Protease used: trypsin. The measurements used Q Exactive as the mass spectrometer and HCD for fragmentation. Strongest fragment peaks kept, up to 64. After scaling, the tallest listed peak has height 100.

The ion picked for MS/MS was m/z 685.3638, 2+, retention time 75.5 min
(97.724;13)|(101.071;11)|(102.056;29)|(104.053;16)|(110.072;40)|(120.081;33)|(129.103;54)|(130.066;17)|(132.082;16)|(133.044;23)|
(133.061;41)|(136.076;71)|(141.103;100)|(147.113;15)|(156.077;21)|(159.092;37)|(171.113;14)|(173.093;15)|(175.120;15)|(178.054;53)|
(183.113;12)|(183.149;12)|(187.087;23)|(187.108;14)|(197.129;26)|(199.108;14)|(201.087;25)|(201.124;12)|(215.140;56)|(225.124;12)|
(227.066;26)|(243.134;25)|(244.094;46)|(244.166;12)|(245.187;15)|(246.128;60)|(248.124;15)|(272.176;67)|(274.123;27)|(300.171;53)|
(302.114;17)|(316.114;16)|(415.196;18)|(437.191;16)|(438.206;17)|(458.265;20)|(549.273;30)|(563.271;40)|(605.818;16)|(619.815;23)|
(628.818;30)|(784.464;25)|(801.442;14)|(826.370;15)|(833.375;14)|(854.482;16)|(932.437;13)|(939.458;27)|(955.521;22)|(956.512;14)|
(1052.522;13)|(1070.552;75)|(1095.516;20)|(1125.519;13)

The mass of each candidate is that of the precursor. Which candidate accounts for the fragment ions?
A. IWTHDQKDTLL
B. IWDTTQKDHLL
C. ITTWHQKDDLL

The answer is B, IWDTTQKDHLL. b and y ion matches: 7 for A, 10 for B and 6 for C.

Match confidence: 99%
Ions assigned: 1070.552 (y9) | 272.176 (a2) | 300.171 (b2) | 563.271 (b9 2+) | 110.072 (imm H) | 159.092 (imm W) | 628.818 (y10 2+) | 619.815 (b10 2+) | 955.521 (y8) | 415.196 (b3) | 854.482 (y7) | 245.187 (y2) | 1125.519 (b9) | 101.071 (imm Q)